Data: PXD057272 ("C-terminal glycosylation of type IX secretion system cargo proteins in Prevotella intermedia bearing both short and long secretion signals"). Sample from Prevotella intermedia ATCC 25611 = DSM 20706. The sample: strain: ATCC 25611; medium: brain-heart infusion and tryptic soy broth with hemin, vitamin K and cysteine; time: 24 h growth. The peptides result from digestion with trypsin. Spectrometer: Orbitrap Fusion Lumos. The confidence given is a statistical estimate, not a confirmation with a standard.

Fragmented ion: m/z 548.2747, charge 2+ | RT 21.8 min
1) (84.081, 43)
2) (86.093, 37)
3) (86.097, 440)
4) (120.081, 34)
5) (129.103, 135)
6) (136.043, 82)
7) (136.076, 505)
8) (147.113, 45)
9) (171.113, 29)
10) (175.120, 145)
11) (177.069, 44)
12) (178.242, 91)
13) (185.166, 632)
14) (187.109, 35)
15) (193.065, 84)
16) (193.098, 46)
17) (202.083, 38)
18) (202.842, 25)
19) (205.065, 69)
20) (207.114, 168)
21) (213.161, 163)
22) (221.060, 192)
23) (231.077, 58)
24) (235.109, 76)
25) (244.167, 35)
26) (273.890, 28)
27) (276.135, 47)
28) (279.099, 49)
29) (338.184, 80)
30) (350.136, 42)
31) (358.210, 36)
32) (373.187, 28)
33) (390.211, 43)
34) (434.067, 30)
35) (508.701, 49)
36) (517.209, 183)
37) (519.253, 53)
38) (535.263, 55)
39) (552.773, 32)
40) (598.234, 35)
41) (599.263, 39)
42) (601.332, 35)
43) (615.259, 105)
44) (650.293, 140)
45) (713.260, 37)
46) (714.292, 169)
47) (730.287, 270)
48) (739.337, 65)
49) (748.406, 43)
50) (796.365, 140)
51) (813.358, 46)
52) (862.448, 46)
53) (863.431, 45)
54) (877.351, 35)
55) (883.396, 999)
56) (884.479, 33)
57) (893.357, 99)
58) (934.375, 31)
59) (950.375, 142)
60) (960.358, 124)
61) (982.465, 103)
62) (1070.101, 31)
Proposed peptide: IVSGGYEQSR
Match confidence: 99%
Runners-up: none
Mods: none | Mass error: -0.7 ppm | Intensity explained: 50% | Observed mass: 1094.535 Da | Residues the ladder does not order: G5-Y6, Q8-S9
Peak annotations: y1 +R (175.120), y3 +QS (390.211), y4 +E (519.253), y6 +GY (739.337), y7 +G (796.365), y8 +S (883.396), y9 +V (982.465), b2 +IV (213.161), y3-NH3 (373.187), a2 (185.166), internal VS (187.109), internal SGG (202.083), internal GYE (350.136), immonium L/I (86.097), immonium Y (136.076)